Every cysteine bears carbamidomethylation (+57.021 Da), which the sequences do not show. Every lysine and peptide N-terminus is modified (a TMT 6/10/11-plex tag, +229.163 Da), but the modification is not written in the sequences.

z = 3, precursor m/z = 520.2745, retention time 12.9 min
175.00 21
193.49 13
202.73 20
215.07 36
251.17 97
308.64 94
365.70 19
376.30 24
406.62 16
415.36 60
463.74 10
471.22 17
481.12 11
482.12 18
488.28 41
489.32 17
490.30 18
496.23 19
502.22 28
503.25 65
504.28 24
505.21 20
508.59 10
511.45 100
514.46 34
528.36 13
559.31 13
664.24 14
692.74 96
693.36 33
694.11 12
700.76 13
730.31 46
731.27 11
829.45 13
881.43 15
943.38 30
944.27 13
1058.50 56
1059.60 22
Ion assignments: 175.00 y1 +R, 730.31 y6, 365.70 y6^2+, 943.38 y8 +VN, 1058.50 y9 +D, 193.49 b1^2+ +R, 251.17 b2^2+ +N(deam), 308.64 b3^2+ +D, 829.45 b5 +VN, 415.36 b5^2+, 528.36 b7^2+ +PE, 692.74 b10^2+ +ITD, 406.62 b5-NH3^2+ or b5-H2O^2+, 514.46 precursor-H2O^3+, 731.27 y6 isotope, 944.27 y8 isotope, 1059.60 y9 isotope
Top candidate: RN(deam)DVNPEITDR
Match probability: 0.98
PTMs: deamidation on N2 | Monoisotopic mass: 1557.7950 Da | Error: +4.3 ppm | Intensity explained: 53% | Cleavages seen: 6 of 10 | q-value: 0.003 | Order not shown by the fragments: V4-N5, P6-E7, I8-D10

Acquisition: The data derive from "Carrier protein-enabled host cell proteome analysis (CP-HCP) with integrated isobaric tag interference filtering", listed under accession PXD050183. The sample was obtained from Escherichia coli. Experimental condition: strain: DH5-alpha; material: cell lysate digest; medium: LB broth. Proteolysis: trypsin. Fragment spectra were generated by CID and measured on Orbitrap Fusion. Fragments were measured at unit resolution, so match them within 0.5 m/z.